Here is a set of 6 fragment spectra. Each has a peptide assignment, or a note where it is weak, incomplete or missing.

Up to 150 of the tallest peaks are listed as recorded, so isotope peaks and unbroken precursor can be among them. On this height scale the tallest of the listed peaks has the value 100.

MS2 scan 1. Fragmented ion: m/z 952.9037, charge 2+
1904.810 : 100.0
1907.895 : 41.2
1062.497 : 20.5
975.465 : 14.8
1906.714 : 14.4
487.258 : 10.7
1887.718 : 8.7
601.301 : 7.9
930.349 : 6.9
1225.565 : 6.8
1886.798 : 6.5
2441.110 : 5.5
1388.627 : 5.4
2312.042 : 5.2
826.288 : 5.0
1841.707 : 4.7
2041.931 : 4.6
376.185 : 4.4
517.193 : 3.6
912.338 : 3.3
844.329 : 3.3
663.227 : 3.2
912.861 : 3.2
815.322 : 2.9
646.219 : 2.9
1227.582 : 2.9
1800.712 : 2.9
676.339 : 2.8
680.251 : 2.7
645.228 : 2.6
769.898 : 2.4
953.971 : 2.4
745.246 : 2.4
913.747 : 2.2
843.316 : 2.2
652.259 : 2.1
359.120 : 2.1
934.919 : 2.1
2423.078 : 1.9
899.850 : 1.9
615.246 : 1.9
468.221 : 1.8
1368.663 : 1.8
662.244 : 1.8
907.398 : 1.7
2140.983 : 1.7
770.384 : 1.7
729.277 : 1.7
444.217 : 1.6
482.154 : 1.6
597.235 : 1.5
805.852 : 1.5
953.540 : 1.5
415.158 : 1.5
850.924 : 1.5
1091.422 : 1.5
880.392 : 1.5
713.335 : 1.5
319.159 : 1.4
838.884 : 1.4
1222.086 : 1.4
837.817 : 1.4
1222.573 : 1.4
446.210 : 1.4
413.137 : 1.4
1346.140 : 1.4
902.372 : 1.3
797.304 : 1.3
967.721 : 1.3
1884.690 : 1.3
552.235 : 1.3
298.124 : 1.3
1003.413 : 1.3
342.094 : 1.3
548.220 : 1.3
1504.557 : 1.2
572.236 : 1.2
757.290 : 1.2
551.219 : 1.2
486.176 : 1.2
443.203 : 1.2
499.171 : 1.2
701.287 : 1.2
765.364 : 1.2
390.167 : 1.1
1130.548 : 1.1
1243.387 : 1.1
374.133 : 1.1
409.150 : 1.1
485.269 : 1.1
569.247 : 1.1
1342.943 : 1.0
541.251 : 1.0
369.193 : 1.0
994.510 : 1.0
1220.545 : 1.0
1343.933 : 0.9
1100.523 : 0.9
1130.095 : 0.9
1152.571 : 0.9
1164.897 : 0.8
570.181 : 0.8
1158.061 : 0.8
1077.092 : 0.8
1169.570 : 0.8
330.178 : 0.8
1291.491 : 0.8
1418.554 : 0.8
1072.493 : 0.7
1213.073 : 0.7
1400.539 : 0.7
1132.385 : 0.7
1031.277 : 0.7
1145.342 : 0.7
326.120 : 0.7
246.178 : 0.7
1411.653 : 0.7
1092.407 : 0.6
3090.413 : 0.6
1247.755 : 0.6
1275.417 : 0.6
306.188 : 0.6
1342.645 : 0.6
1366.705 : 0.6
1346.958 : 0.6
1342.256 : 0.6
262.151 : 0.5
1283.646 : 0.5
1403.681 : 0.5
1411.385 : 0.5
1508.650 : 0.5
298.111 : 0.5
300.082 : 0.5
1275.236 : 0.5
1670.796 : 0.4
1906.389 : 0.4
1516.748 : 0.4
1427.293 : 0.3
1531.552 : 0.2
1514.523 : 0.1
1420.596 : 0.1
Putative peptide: NN(deam)EGTYYSPNYNPQSR
Confidence: 0.75
Also possible: N(deam)NEGTYYSPNYNPQSR 0.10
Localization is not certain.
Peak identities under the best match:
prec	1904.810
y9	1062.497
y8	975.465
y4	487.258
y5	601.301
b8	930.349
y10	1225.565
y11	1388.627
b7-NH3	826.288
b5	517.193
b8-H2O	912.338
b6-NH3	663.227
a7	815.322
b6	680.251
b7	843.316
a6	652.259
b3	359.120
b6-H2O	662.244
b3-NH3	342.094
b5-H2O	499.171
b12	1418.554
b12-H2O	1400.539
y2	262.151

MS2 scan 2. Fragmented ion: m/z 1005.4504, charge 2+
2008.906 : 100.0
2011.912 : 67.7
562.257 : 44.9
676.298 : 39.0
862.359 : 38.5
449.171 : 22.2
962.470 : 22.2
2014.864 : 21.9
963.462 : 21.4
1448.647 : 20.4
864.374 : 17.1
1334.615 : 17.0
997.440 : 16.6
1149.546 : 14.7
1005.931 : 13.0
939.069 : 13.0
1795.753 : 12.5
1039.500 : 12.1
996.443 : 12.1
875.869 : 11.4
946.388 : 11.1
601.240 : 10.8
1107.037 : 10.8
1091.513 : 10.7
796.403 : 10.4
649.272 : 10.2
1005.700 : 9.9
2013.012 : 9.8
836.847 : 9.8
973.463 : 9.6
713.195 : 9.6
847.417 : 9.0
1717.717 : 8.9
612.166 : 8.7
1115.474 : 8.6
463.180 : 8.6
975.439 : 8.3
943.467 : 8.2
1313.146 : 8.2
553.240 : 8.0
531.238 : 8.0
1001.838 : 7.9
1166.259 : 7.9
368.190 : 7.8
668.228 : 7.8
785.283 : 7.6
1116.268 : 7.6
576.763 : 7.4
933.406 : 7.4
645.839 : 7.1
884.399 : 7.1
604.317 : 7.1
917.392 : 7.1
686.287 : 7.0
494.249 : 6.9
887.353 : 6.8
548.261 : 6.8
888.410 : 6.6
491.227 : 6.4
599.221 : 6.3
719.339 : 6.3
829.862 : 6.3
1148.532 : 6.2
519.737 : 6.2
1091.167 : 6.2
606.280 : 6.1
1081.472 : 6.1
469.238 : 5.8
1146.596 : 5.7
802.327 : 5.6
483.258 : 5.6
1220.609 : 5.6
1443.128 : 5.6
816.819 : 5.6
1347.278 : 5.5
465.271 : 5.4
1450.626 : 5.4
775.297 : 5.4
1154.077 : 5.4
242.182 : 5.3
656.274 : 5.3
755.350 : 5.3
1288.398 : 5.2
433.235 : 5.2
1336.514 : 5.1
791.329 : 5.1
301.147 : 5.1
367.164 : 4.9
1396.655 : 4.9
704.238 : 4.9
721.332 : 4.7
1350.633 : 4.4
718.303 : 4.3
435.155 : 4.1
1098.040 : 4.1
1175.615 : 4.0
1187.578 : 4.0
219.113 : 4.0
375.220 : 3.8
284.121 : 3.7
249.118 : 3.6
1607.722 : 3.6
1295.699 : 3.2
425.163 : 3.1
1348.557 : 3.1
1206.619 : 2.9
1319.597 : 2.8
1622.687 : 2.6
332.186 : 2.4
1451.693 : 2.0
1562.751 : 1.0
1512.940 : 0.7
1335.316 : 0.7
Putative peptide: M(ox)VSDINN(deam)AWGC(cam)LEQVEK
Confidence: 0.30
Peak identities:
b5	562.257
b6	676.298
b8	862.359
b4	449.171
y8	962.470
y12	1448.647
y11	1334.615
prec-H2O++	996.443
b15-NH3	1717.717
y7-NH3	888.410
y14-H2O++	829.862
y9	1148.532
b7	791.329
a2	219.113
y3	375.220

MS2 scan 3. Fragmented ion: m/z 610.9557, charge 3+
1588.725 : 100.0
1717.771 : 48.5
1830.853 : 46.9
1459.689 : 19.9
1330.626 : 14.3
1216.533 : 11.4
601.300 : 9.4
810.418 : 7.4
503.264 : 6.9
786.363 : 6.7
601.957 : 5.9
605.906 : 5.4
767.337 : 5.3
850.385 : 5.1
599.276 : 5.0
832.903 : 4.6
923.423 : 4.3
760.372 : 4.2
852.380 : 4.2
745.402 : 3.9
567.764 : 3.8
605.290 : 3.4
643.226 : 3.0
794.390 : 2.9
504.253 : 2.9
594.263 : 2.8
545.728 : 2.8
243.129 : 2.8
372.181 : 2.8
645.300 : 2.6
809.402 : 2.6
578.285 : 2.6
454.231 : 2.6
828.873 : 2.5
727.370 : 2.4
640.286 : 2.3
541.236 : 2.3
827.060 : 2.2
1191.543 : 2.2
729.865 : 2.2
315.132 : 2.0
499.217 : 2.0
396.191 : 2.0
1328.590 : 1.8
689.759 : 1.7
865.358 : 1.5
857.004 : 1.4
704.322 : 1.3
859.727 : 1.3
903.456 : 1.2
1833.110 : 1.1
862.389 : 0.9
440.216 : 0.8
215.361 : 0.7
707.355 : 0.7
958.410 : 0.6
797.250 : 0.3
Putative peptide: LEEEEDRGQ(deam)QLQAER
Confidence: 0.50
Also possible: LEEEEDRGQQ(deam)LQAER 0.40
Localization is not certain.
Peak identities under the best match:
y13	1588.725
y14	1717.771
prec	1830.853
y12	1459.689
y11	1330.626
y10++	601.300
y4	503.264
y13-NH3++	786.363
y14-H2O++	850.385
prec-NH3+++	605.290
b2	243.129
b3	372.181
b14++	828.873
y6-NH3	727.370
GQ(deam)Q internal	315.132
b11	1328.590
b8	958.410

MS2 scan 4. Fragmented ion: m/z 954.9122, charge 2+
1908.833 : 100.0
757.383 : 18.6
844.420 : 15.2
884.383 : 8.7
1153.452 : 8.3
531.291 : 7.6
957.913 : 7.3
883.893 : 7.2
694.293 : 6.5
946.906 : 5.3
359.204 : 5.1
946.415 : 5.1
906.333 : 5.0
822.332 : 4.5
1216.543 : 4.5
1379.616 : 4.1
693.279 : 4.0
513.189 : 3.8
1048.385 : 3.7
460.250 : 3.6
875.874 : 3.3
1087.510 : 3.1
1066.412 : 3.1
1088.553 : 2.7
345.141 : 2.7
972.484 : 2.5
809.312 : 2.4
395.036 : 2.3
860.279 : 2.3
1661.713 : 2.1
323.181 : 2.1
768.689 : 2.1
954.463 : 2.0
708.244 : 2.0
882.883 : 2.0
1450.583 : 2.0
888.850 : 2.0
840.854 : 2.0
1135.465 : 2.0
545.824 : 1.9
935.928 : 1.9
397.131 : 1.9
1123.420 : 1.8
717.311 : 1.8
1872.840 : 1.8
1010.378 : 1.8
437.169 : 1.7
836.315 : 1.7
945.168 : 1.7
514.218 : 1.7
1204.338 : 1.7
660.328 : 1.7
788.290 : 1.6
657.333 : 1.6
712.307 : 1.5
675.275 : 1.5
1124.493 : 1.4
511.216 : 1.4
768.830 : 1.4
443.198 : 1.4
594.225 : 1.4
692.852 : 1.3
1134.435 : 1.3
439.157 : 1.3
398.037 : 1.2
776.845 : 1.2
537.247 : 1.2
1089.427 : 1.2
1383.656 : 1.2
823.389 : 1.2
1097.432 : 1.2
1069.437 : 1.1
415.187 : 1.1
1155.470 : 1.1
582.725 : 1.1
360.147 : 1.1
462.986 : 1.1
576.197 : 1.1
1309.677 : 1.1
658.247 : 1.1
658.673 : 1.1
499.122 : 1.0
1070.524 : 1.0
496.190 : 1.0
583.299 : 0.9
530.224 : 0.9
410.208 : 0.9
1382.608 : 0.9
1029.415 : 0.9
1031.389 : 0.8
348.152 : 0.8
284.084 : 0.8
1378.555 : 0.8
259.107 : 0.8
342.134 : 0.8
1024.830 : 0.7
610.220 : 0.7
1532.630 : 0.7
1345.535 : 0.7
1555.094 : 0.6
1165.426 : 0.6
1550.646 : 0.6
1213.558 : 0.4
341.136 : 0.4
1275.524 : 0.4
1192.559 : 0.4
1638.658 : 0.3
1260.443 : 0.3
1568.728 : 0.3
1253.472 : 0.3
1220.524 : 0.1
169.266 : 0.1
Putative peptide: AASDGQYEN(deam)QSPEATSPR
Confidence: 0.85
Also possible: AASDGQYENQ(deam)SPEATSPR 0.10
Localization is not certain.
Mass error: -1.8 ppm
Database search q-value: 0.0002
Peak identities under the best match:
prec	1908.833
y7	757.383
y8	844.420
y5	531.291
y16++	883.893
y3	359.204
prec-NH3++	946.415
b8	822.332
y11	1216.543
y12	1379.616
b7	693.279
b6-NH3	513.189
b10-NH3	1048.385
y4	460.250
y10	1087.510
b4	345.141
y9	972.484
y15-H2O	1661.713
y6	660.328
b7-H2O	675.275
b11-H2O	1134.435
b6	530.224
b13	1378.555
b15-H2O	1532.630
b15	1550.646

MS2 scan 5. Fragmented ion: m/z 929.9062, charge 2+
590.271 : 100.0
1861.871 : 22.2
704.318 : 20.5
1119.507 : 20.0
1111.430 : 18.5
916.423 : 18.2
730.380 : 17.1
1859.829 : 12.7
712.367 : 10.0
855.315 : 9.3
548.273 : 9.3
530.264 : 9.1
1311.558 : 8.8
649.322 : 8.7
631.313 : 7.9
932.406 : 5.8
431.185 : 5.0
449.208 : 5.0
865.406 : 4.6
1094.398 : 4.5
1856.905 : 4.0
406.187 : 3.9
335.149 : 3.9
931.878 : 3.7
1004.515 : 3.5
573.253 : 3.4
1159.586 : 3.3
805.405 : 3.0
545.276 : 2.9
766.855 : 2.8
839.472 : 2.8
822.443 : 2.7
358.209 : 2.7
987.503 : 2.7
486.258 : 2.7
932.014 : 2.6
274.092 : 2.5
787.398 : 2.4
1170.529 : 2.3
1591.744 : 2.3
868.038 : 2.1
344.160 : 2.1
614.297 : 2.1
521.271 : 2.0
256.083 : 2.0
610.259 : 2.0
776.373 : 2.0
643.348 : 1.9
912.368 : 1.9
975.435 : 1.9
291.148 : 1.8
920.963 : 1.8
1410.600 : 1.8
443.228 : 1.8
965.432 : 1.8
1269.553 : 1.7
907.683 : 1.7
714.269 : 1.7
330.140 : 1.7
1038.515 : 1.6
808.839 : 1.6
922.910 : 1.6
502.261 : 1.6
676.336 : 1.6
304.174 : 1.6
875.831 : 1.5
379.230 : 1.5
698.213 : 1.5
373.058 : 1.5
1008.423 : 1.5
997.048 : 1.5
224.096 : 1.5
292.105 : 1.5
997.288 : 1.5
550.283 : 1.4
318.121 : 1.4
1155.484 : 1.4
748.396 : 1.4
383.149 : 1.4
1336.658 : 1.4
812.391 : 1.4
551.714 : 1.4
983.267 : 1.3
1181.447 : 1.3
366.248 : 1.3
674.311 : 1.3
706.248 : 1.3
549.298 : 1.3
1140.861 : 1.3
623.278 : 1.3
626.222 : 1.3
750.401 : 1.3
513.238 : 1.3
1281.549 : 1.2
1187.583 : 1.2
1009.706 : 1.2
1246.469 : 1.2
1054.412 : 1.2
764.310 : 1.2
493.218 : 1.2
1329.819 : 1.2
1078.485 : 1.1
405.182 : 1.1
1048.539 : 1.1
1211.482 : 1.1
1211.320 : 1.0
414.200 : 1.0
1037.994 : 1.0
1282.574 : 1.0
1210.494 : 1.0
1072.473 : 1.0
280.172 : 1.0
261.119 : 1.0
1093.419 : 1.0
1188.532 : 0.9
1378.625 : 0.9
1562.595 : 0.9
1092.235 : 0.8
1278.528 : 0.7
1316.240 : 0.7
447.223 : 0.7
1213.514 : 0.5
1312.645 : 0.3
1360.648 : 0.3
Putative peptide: SPYTVTVGQAC(triox)NPSAC(cam)R
Confidence: 0.90
Mass error: -0.4 ppm
Peak identities:
y5	590.271
y6	704.318
y10	1111.430
b9-NH3	916.423
b7-H2O	730.380
y7	855.315
b5	548.273
b5-H2O	530.264
y12	1311.558
b6	649.322
b6-H2O	631.313
b4-H2O	431.185
b4	449.208
y10-NH3	1094.398
y3	406.187
y2	335.149
b10	1004.515
y5-NH3	573.253
b8	805.405
b8-H2O	787.398
y13	1410.600
b12	1269.553
b3-H2O	330.140
y2-NH3	318.121
b11	1155.484
b7	748.396
y9	1054.412
y4	493.218
y11	1210.494
y10-H2O	1093.419

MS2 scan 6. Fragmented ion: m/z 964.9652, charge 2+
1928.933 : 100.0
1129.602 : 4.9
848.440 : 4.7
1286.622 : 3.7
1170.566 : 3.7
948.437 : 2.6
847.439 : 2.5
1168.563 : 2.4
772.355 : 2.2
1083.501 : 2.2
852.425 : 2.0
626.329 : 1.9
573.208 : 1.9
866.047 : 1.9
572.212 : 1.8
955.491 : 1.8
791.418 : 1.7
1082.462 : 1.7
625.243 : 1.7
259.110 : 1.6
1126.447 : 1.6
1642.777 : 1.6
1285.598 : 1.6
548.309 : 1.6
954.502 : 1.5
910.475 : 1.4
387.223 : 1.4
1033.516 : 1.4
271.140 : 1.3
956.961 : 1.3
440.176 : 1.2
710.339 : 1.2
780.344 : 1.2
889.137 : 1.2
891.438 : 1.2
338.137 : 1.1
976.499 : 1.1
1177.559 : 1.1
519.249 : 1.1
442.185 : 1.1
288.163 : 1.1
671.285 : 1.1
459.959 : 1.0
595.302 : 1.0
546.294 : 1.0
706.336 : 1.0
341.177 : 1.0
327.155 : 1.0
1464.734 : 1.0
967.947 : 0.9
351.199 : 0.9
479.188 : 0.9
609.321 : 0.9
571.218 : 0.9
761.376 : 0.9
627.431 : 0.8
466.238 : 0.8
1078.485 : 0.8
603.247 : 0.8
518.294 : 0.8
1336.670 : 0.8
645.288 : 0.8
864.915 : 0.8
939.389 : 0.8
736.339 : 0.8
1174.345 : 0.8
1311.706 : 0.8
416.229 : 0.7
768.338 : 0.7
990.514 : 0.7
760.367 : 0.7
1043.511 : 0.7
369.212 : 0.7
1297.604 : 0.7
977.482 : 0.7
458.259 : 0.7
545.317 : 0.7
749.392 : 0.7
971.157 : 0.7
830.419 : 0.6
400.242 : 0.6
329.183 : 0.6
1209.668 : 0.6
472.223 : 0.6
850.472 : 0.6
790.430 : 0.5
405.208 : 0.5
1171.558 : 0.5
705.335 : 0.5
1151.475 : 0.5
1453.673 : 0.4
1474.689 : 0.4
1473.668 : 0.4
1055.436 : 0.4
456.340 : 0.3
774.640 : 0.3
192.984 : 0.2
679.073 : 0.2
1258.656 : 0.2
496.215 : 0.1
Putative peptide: SLSVAWDHADGPVQQYR
Confidence: 0.80
Peak identities:
prec	1928.933
y10	1170.566
y7	847.439
b6-H2O	626.329
y11	1285.598
b4	387.223
y9	1033.516
y3	466.238
y15++	864.915
y12++	736.339
b4-H2O	369.212
b5	458.259
y7-NH3	830.419
y6	790.430
y12-H2O	1453.673

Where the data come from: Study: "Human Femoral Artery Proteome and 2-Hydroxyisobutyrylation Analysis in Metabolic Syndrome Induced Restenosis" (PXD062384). Biological source: Homo sapiens. Digestion: trypsin. Measured on timsTOF Pro. These are deconvoluted peaks, so an ion of higher charge, the precursor included, can appear at its 1+ m/z.